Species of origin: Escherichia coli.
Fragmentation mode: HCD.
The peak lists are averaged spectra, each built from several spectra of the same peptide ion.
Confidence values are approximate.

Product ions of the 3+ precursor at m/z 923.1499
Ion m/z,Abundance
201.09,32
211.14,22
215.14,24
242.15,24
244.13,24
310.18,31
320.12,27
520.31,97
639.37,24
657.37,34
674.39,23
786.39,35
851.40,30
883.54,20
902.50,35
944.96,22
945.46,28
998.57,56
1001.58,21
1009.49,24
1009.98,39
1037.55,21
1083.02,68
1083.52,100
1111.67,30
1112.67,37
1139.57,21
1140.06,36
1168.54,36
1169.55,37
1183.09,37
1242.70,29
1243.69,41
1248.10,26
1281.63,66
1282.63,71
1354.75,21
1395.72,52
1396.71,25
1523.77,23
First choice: EFFD[+45.9877]LRPYGLIQMLDLLHPIYK [0.90]
Monoisotopic mass: 2766.4277 Da | Explained intensity: 21% | Protein match: S-adenosylmethionine synthase (metK, P0A817) | Taxon: Escherichia coli
Labelled peaks:
y2 310.18
y4 520.31
y5 657.37
y7 883.54
y8 998.57
y10 1242.70
y10 M+1 1243.69